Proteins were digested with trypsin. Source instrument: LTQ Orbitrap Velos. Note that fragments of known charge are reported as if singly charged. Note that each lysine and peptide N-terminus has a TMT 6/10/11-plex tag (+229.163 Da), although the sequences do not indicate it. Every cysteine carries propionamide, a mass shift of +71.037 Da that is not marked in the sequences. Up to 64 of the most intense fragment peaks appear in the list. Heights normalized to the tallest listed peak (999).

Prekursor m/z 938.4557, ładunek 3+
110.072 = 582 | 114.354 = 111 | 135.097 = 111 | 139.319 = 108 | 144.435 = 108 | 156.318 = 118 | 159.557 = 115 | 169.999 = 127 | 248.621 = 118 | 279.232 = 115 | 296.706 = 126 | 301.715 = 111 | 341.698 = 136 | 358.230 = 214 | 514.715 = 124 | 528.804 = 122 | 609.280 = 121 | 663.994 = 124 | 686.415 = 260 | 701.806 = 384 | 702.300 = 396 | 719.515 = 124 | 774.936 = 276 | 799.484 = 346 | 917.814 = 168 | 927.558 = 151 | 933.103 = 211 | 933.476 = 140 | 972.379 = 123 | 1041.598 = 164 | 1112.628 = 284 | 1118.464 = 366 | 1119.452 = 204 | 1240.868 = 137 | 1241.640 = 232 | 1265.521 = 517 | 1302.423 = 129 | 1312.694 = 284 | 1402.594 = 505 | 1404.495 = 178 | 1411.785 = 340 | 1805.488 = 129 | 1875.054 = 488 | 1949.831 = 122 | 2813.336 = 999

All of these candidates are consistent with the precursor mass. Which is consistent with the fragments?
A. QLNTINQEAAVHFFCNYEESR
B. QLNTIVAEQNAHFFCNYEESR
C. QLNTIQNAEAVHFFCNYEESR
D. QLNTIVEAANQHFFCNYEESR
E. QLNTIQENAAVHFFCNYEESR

C. For the b and y ions, the match counts are 11 for A, 9 for B, 13 for C, 9 for D and 11 for E.

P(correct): 99%
Fragment annotation: [(110.072, "immonium H"), (358.230, "b1+"), (686.415, "b4+"), (701.806, "y10++"), (774.936, "b12++"), (799.484, "b5+"), (927.558, "b6+"), (1041.598, "b7+"), (1112.628, "b8+"), (1118.464, "y8+"), (1265.521, "y9+"), (1312.694, "b10+"), (1402.594, "y10+"), (1411.785, "b11+")]